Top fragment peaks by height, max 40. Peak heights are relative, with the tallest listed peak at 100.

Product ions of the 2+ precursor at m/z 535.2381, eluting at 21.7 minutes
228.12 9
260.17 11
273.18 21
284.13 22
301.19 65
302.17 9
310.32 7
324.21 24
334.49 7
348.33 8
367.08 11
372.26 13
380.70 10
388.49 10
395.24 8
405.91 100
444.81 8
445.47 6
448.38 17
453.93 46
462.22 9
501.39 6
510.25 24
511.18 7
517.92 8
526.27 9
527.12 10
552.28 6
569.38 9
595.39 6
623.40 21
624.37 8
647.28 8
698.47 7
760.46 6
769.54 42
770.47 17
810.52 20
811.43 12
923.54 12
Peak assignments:
- y2 +LQ, 260.17
- y5 +GHD, 569.38
- y6 +E, 698.47
- y7 +A, 769.54
- y8++ +H, 453.93
- b2 +YH, 301.19
- b3 +A, 372.26
- b4 +E, 501.39
- b6++ +GH, 348.33
- b7 +D, 810.52
- b7++, 405.91
- b8 +L, 923.54
- y5-NH3, 552.28
- y8-H2O++, 444.81
- a2, 273.18
- prec-H2O++, 526.27
- y7 isotope, 770.47
- b7 isotope, 811.43
Top hit: YHAEGHDLQ
Assignment confidence: 0.99
Modified residues: none; Molecular formula: C46H64N14O16; Calculated mass: 1068.4625 Da; Bonds covered: 7 of 8; Specificity: one end was not made by the enzyme

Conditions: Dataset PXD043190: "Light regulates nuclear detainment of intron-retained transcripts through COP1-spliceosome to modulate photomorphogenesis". Species of origin: Arabidopsis thaliana. Sample conditions: genotype: DCS4 overexpression (Flag tag); treatment: immunoprecipitation bait DCS4 (Flag tag). For digestion, trypsin was used. The spectra come from Orbitrap Fusion, and fragmentation was by HCD. Fragment m/z values are accurate only to about 0.5.